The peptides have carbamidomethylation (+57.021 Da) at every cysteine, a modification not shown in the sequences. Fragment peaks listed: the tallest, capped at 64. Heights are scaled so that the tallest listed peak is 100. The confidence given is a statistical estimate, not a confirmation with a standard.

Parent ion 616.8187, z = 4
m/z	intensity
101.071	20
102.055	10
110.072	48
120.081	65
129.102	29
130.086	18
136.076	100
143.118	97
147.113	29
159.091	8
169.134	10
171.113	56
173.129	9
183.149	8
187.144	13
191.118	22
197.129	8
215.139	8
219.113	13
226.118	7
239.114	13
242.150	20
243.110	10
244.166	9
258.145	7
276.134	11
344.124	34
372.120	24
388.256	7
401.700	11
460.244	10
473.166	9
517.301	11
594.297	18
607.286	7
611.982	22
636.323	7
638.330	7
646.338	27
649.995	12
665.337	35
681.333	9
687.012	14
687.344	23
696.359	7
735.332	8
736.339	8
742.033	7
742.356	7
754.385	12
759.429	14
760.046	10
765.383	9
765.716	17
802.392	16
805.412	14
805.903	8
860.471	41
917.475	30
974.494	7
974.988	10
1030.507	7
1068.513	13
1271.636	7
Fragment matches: 594.297 -> y5, 665.337 -> y6, 802.392 -> y7, 401.700 -> y7^2+, 1271.636 -> y11, 636.323 -> y11^2+, 754.385 -> y13^2+, 917.475 -> y16^2+, 611.982 -> y16^3+, 974.494 -> y17^2+, 649.995 -> y17^3+, 765.383 -> y20^3+, 171.113 -> b2, 242.150 -> b3, 143.118 -> a2, 191.118 -> internal AF-CO, 219.113 -> internal AF, 226.118 -> internal PQ, 239.114 -> internal TH, 243.110 -> internal QN, 276.134 -> internal FQ, 101.071 -> immonium Q, 102.055 -> immonium E, 110.072 -> immonium H, 120.081 -> immonium F, 136.076 -> immonium Y, 765.716 -> y20^3+ 13C, 974.988 -> y17^2+ 13C
Candidates, best first:
- AVAFQNPQTHVIENLHAAAYRN (probable)
PTMs: none | Molecular formula: C109H166N34O32 | Monoisotopic mass: 2463.2407 Da | Taxon: Homo sapiens | Precursor neutral mass: 2463.246 Da | Stretches of unproven order: A1-V2, F4-Q5, P7-T9, H10-V11, I12-L15, A18-N22

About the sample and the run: Species of origin: Homo sapiens. Conditions of this sample: method: Q Exactive, LC-MS/MS. Frag. method: HCD.